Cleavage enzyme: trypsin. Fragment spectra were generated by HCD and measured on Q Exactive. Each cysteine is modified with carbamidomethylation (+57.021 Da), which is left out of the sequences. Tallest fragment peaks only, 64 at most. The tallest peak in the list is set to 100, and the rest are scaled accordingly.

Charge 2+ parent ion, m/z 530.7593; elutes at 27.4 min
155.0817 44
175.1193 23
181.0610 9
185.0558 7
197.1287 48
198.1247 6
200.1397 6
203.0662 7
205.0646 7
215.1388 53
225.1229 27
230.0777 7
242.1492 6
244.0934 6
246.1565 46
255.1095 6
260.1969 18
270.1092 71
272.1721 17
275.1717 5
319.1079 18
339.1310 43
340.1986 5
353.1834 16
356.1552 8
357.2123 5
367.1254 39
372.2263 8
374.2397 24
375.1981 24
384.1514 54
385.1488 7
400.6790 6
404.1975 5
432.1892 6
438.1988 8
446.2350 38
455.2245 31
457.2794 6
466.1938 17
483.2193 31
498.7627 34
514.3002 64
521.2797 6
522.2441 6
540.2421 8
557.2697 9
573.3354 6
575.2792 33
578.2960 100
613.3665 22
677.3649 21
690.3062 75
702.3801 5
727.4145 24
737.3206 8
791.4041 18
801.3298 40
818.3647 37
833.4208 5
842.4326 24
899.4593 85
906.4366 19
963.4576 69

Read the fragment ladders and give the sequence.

Precursor (2+) at m/z 530.7593: neutral mass 1059.504 Da.

Beginning at water plus a proton (19.018), read the y ions from the C-terminus:
y2 260.1969: +241.1791 = possibly K + L/I
y3 374.2397: +114.0428 = N
y4 521.2797: +147.0400 = M(+15.99)
y5 578.2960: +57.0163 = G
y6 677.3649: +99.0689 = V
y7 791.4041: +114.0392 = N
y8 906.4366: +115.0325 = D
y9 963.4576: +57.0210 = G
From the last y ion to the whole peptide (MH+): 97.05 = P

b ladder (N-terminus first), start = proton (1.007):
b2 155.0817: +154.0744 = possibly G + P
b3 270.1092: +115.0275 = D
b4 384.1514: +114.0422 = N
b5 483.2193: +99.0679 = V
b6 540.2421: +57.0228 = G

These steps get as far as PGDNVGM[+15.9949]N[241.1791], leaving the gaps open.

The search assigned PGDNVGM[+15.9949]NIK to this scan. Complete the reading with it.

241.1791 = IK (calculated 241.179)
The whole peptide comes to 1059.502 Da, against 1059.504 measured.

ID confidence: 99%
Peak annotations: 155.0817: b2 | 260.1969: y2 | 270.1092: b3 | 319.1079: int(GM[+15.9949]N) | 356.1552: a4 | 357.2123: y3-NH3 | 367.1254: b4-NH3 | 374.2397: y3 | 384.1514: b4 | 432.1892: int(GM[+15.9949]NI) | 455.2245: a5 | 457.2794: y4-CH4SO | 466.1938: b5-NH3 | 483.2193: b5 | 498.7627: p-CH4SO^2 | 514.3002: y5-CH4SO | 521.2797: y4 | 522.2441: p-NH3^2 | 540.2421: b6 | 578.2960: y5 | 613.3665: y6-CH4SO | 677.3649: y6 | 727.4145: y7-CH4SO | 737.3206: b8-CH4SO | 791.4041: y7 | 842.4326: y8-CH4SO | 899.4593: y9-CH4SO | 906.4366: y8 | 963.4576: y9